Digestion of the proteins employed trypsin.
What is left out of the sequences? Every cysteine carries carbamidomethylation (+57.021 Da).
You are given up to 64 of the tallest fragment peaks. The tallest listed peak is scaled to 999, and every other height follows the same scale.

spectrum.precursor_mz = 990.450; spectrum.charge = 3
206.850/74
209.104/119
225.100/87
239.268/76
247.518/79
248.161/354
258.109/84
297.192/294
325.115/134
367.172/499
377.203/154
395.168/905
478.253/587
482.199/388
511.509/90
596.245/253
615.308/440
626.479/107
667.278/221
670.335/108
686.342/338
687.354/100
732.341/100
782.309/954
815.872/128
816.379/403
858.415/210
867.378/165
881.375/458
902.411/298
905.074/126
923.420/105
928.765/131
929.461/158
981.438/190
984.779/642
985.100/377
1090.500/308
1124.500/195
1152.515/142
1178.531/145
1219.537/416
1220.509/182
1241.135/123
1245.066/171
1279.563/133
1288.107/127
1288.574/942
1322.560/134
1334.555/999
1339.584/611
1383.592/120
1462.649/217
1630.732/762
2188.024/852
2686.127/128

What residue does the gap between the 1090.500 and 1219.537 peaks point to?
They sit 129.037 apart, and that matches glutamate (E) (residue mass 129.043).

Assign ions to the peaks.
y2 +TK = 248.161, y3 +E = 377.203, y4 +T = 478.253, y5 +H = 615.308, y6 +A = 686.342, y8 +SE = 902.411, y10 +ST = 1090.500, y11 +E = 1219.537, y12 +D = 1334.555, y13 +K = 1462.649, y15 +PA = 1630.732, y15^2 = 815.872, y17^2 +NT = 923.420, y20 +VKD = 2188.024, y24^2 = 1288.107, b3 +DAA = 258.109, b4 +H = 395.168, b5 +S = 482.199, b6 +N = 596.245, b7 +A = 667.278, b8 +D = 782.309, b9 +V = 881.375, b11 +KD = 1124.500, b13 +NT = 1339.584, y22-H2O^2 = 1178.531, y24-NH3^2 = 1279.563, b12-H2O = 1220.509, b13-NH3 = 1322.560, b17-NH3^2 = 867.378, b25-NH3^2 = 1288.574, a4 = 367.172, precursor-NH3^3 = 984.779, int(AH) = 209.104, int(HS) = 225.100, int(PAK) = 297.192

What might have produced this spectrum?
DAAHSNADVKDNTPAKDESTSEAHTETK (almost certain, 99%)

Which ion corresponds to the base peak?
What appears at m/z 1334.555 is y12, namely the last 12 residues (DESTSEAHTETK), charge 1+.

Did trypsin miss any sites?
Yes, 2; the enzyme did not cut after K10 and K16.

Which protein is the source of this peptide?
AMP-activated protein kinase glycogen-binding domain-containing protein (SMACR_07073, A0A8S8ZLW7), residues 190 to 217.